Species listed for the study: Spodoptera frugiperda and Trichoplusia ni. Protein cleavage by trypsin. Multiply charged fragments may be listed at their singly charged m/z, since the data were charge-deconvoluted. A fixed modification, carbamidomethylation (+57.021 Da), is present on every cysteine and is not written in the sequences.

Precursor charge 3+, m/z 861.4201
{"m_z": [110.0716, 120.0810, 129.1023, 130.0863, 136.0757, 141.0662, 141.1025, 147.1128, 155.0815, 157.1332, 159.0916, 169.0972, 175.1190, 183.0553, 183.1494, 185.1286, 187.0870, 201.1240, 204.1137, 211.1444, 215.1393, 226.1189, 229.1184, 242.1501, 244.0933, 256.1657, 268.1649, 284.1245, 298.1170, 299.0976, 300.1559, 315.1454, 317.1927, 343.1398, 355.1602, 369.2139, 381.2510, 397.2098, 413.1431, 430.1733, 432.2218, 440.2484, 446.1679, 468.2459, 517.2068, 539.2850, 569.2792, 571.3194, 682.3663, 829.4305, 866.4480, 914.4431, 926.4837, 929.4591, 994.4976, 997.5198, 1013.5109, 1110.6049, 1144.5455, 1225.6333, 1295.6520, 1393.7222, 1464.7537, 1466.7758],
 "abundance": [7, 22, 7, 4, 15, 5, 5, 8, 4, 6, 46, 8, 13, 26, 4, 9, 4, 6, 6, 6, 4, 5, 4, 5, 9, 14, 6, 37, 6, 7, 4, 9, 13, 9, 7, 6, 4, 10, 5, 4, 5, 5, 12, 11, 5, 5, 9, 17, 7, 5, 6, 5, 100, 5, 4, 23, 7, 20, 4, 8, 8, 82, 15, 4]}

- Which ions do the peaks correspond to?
  y1+ +R at 175.1190 | y3+ +AA at 317.1927 | y4+ +D at 432.2218 | y5+ +H at 569.2792 | y6+ +L at 682.3663 | y7+ +F at 829.4305 | y8+ +P at 926.4837 | y9+ +A at 997.5198 | y10+ +L at 1110.6049 | y11+ +D at 1225.6333 | y13+ +PA at 1393.7222 | y14+ +A at 1464.7537 | b3-H2O+ at 343.1398 | internal AP-CO at 141.1025 | internal AL-CO at 157.1332 | internal AP at 169.0972 | internal AL at 185.1286 | internal DL-CO at 201.1240 | internal DL at 229.1184 | internal VAA at 242.1501 | internal QD at 244.0933 | internal AAL at 256.1657 | internal PAD at 284.1245 | internal ADL at 300.1559 | internal WQ at 315.1454 | internal APAD at 355.1602 | internal PADL at 397.2098 | internal WQD at 430.1733 | internal DCVA at 446.1679 | internal PADLA at 468.2459 | internal SWQD at 517.2068 | H immonium at 110.0716 | F immonium at 120.0810 | W immonium at 159.0916

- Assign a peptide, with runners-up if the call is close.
  * SSWQDCVAALAPADLAPFLHDAAR 0.99

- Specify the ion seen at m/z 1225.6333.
  m/z 1225.6333 is labelled y11+, which refers to the last 11 residues (DLAPFLHDAAR), charge 1+.

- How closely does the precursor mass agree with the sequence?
  Theoretical m/z 861.4201; mass error 0.0 ppm.

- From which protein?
  E3 ubiquitin-protein ligase listerin (LOC126912747, A0A9R0EBW1, Spodoptera frugiperda), residues 857 to 880.